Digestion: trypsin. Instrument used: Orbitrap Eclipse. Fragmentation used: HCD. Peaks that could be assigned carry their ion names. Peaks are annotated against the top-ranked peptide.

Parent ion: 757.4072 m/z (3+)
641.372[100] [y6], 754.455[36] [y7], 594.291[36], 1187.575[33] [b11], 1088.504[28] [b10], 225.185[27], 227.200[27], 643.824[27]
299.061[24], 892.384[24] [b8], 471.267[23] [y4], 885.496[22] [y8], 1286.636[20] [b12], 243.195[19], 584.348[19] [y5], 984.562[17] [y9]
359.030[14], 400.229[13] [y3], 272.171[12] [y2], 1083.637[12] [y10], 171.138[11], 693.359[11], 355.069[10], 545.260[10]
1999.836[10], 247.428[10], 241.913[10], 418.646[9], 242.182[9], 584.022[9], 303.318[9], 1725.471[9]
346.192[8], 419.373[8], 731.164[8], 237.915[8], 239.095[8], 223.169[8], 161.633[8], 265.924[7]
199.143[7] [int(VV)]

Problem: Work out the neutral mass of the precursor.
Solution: Take the m/z, subtract 1.00728, multiply what remains by 3, and you get 2269.200 Da.

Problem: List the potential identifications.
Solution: MPDGSYQLPVVVVMLGLAQPR
Confidence in the match: 99%